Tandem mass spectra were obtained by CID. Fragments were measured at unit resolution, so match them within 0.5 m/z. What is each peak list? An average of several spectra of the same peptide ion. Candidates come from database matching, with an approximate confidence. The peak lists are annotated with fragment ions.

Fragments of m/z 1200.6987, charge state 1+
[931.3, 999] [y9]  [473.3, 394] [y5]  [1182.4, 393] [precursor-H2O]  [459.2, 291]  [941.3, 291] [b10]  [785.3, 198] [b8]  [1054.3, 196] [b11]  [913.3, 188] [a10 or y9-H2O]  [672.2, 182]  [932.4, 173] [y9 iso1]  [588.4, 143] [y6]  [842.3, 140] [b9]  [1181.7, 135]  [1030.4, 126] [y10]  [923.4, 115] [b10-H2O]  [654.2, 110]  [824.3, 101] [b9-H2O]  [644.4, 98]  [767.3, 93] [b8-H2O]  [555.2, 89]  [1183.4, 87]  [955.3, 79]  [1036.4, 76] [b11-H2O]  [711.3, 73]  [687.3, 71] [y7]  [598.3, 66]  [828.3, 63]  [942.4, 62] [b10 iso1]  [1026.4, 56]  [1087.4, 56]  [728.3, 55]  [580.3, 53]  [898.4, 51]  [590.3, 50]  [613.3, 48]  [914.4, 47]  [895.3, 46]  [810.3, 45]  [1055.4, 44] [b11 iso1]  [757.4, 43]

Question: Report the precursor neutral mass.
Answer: Evaluating 1 × (m/z − 1.00728) gives 1199.691 Da.

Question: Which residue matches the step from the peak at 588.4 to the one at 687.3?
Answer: The gap comes to 98.9. The residue that fits is valine (V), residue mass 99.1.

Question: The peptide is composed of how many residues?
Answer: Its length is 12 residues.

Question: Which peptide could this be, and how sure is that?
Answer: IGVPFVDGGVIK (confidence 99%)

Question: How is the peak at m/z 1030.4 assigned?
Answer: The ion observed at m/z 1030.4 is y10. It represents the last 10 residues (VPFVDGGVIK), charge 1+.

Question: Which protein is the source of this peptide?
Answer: Large ribosomal subunit protein bL21 (rplU, P0AG48), residues 49 to 60.

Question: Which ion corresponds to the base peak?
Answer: Ion y9 is the peak at m/z 931.3: the last 9 residues (PFVDGGVIK), charge 1+.

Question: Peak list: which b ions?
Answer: b8, b9, b10 and b11.